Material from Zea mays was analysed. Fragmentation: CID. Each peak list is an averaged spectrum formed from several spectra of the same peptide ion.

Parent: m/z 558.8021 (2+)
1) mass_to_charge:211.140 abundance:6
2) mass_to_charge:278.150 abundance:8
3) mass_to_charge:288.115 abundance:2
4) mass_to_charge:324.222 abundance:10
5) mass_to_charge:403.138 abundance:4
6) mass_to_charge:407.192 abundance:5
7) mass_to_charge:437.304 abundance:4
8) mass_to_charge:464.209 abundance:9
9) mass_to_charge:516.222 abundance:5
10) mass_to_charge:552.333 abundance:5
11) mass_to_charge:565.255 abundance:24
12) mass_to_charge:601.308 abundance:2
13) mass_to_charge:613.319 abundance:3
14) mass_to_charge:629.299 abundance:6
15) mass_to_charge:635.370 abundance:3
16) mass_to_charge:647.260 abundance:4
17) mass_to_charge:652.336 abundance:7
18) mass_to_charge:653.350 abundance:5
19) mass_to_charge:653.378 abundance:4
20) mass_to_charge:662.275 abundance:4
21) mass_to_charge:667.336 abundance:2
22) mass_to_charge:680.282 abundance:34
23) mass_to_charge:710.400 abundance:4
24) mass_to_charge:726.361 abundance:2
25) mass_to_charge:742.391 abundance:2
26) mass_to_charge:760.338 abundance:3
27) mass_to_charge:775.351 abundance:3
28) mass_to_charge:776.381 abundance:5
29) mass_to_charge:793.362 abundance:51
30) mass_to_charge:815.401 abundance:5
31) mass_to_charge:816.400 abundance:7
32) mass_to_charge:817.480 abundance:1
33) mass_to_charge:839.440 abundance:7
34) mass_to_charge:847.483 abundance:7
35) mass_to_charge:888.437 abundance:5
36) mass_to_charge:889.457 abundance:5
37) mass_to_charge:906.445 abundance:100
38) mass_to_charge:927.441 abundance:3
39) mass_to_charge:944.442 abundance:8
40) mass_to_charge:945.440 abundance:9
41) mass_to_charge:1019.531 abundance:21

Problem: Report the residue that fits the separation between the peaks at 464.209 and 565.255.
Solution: The step is 101.046; threonine (T) has residue mass 101.048 and matches it.

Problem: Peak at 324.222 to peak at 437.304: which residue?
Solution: Observed 113.082, residue mass 113.084, matched to leucine or isoleucine (L/I).

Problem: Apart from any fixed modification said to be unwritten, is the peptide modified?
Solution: None.

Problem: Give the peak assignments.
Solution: 278.150 -> y2+, 407.192 -> y3+, 464.209 -> y4+, 565.255 -> y5+, 680.282 -> y6+, 793.362 -> y7+, 906.445 -> y8+, 1019.531 -> y9+, 211.140 -> b2+, 324.222 -> b3+, 437.304 -> b4+, 552.333 -> b5+, 653.378 -> b6+, 710.400 -> b7+, 839.440 -> b8+, 662.275 -> y6-H2O+, 775.351 -> y7-H2O+, 888.437 -> y8-H2O+, 635.370 -> b6-H2O+, 288.115 -> int(TGE), 403.138 -> int(DTGE)

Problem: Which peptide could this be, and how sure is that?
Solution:
1) PILLDTGEMK, probability 0.99

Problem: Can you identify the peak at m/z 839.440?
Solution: The m/z 839.440 peak is b8+, meaning the first 8 residues (PILLDTGE), charge 1+.